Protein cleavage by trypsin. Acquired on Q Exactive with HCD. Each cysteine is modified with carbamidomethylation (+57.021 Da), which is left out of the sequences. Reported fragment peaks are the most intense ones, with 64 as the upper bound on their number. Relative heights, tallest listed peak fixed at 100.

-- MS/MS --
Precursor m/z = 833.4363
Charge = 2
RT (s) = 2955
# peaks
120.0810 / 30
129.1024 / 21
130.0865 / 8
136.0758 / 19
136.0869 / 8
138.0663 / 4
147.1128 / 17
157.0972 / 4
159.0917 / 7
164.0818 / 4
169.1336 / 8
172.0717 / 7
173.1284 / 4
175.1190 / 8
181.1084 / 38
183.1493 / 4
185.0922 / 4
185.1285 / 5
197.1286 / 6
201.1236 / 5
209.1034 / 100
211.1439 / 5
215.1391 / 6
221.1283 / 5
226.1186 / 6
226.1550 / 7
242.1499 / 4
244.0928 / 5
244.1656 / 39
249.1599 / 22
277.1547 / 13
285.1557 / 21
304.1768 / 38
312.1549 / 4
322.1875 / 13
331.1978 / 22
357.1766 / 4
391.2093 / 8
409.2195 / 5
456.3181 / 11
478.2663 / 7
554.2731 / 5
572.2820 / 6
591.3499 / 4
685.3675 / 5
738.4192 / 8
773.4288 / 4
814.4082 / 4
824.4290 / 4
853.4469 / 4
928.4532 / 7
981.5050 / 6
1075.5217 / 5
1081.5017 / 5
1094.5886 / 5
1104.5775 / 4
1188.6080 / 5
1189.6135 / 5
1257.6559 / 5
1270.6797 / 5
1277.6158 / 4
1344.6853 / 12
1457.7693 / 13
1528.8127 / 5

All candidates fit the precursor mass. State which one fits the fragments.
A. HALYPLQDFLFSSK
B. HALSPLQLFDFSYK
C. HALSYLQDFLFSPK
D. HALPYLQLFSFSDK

Candidate C: HALSYLQDFLFSPK.

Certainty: 99%
Annotation: 120.0810 = immonium F, 129.1024 = y1-H2O, 130.0865 = y1-NH3, 136.0758 = immonium Y, 147.1128 = y1, 157.0972 = int. SP-CO, 173.1284 = int. LS-CO, 181.1084 = a2, 185.0922 = int. SP, 185.1285 = int. AL, 201.1236 = int. LS, 209.1034 = b2, 226.1550 = y2-H2O, 242.1499 = int. LQ, 244.0928 = int. QD, 244.1656 = y2, 249.1599 = int. YL-CO, 277.1547 = int. YL, 304.1768 = b3-H2O, 322.1875 = b3, 331.1978 = y3, 357.1766 = int. LQD, 391.2093 = b4-H2O, 409.2195 = b4, 478.2663 = y4, 554.2731 = b5-H2O, 572.2820 = b5, 591.3499 = y5, 685.3675 = b6, 738.4192 = y6, 824.4290 = p-H2O^2+, 853.4469 = y7, 928.4532 = b8, 981.5050 = y8, 1075.5217 = b9, 1094.5886 = y9, 1188.6080 = b10, 1189.6135 = b10 iso1, 1257.6559 = y10, 1344.6853 = y11, 1457.7693 = y12, 1528.8127 = y13